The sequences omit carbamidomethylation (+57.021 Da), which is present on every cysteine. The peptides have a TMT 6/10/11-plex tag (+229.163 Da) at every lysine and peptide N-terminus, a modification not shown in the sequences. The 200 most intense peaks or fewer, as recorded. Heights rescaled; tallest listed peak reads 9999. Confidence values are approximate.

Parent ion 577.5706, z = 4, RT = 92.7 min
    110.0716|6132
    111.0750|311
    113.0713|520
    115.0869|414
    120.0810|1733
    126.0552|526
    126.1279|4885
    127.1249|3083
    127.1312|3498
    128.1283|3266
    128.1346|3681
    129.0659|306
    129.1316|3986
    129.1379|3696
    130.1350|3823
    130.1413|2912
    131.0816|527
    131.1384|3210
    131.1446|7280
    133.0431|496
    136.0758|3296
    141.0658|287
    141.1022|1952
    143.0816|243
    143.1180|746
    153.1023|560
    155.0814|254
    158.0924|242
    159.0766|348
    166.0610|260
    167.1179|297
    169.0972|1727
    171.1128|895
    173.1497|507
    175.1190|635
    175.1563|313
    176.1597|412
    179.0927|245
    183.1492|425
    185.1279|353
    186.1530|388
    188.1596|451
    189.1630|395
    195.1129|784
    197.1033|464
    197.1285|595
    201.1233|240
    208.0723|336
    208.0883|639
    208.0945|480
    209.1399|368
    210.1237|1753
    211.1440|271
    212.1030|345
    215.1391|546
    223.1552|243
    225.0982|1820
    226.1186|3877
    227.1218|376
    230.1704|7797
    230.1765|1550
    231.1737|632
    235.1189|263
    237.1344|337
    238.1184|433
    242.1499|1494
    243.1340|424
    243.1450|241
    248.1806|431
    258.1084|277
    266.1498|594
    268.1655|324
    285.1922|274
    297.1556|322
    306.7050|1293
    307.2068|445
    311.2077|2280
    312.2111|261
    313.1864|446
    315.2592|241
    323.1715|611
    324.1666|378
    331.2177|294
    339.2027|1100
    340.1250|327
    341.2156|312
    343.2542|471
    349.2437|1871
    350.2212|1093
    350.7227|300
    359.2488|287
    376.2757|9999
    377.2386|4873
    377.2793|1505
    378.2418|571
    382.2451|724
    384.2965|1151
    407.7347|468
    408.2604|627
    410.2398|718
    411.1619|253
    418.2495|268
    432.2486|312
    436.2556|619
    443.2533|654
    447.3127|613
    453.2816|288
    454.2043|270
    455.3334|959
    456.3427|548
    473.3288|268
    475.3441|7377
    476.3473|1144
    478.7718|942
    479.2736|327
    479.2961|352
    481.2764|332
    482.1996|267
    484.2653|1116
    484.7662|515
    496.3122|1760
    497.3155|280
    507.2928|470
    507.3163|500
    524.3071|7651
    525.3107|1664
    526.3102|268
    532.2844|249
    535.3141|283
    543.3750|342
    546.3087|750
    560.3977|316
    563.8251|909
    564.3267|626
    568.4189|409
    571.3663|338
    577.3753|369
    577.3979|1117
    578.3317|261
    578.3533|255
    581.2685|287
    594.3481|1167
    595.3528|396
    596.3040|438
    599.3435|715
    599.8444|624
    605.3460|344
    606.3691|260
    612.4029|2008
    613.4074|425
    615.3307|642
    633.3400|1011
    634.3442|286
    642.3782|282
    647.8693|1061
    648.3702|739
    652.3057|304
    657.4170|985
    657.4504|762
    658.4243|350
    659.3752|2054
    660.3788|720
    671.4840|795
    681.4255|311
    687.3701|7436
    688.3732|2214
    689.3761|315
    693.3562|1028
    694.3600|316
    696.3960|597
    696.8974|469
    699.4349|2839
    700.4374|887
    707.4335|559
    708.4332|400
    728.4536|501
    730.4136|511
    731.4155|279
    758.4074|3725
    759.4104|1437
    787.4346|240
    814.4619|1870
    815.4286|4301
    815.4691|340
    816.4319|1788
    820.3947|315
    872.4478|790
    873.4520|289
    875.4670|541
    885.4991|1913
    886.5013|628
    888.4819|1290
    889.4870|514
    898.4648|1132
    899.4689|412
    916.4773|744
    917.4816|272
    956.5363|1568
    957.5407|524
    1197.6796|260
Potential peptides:
#1 FFYAGTPPAGLAADSHVK (99%)
Modified residues: only the fixed ones | Elemental formula: C103[13C]8H165N23[15N]2O28 | Mass error: +2.9 ppm | Backbone bonds with an ion: 17 of 17 | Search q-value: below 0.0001 | From protein: Endonuclease domain-containing 1 protein (ENDOD1, O94919) | Location: 37-54 | Precursor neutral mass: 2306.253 Da | Residues the ladder does not order: none
Labelled peaks:
376.28 y1
230.17 cleaved tag
524.31 b2
687.37 b3
475.34 y2
131.14 reporter
110.07 imm H
126.13 reporter
377.24 b1
815.43 b5
129.13 reporter
226.12 internal PAG
130.14 reporter
758.41 b4
129.14 reporter
128.13 reporter
127.13 reporter
136.08 imm Y
128.13 reporter
131.14 reporter
127.12 reporter
130.14 reporter
699.43 y4
688.37 b3 isotope
659.38 a3
612.40 y3
141.10 internal PA-CO
885.50 y6
349.24 a1
814.46 y5
225.10 internal SH
816.43 b5 isotope
496.31 a2
120.08 imm F
169.10 internal PA
525.31 b2 isotope
956.54 y7
377.28 y1 isotope
242.15 internal AGL
759.41 b4 isotope
306.71 y3^2+
888.48 a6
476.35 y2 isotope
898.46 b6-H2O
339.20 internal PAGL
350.22 y4^2+
647.87 y11^2+
478.77 y7^2+
563.83 y9^2+
171.11 internal GL
700.44 y4 isotope
195.11 internal PP
143.12 internal GL-CO
916.48 b6
648.37 y11^2+ isotope
660.38 a3 isotope
410.24 internal PAGLA
599.34 y10^2+
443.25 y6^2+
231.17 cleaved tag isotope
886.50 y6 isotope
564.33 y9^2+ isotope
599.84 y10^2+ isotope
436.26 internal PPAGL
323.17 internal PPAG
696.40 y12^2+
266.15 internal PPA
378.24 b1 isotope
131.08 internal GT-CO
957.54 y7 isotope
889.49 a6 isotope
730.41 a4
507.29 internal PPAGLA
696.90 y12^2+ isotope
407.73 y5^2+
197.10 internal SH-CO
313.19 internal AGLA
307.21 y3^2+ isotope
613.41 y3 isotope
115.09 internal AA-CO
899.47 b6-H2O isotope
324.17 internal SHV
227.12 internal PAG isotope
209.14 internal HV-CO
185.13 internal LA
159.08 internal GT
815.47 y5 isotope
237.13 internal HV
481.28 internal PAGLAA
479.27 y7^2+ isotope
340.13 internal DSH
689.38 b3 2nd isotope
341.22 y4-H2O^2+
432.25 y11^3+
681.43 y4-H2O
111.08 imm H isotope
129.07 internal AG
350.72 y4^2+ isotope
167.12 internal PP-CO
359.25 y1-NH3
141.07 internal GT-H2O
535.31 y8^2+
497.32 a2 isotope
731.42 a4 isotope
258.11 internal AAD
917.48 b6 isotope
526.31 b2 2nd isotope
1197.68 y10
411.16 internal ADSH
143.08 internal AA
787.43 a5

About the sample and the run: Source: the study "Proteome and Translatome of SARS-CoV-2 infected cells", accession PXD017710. Material from Homo sapiens was analysed. Experimental condition: run type: fraction series; material: cells; fraction: 7. Digested with trypsin. Instrument: Q Exactive HF, HCD.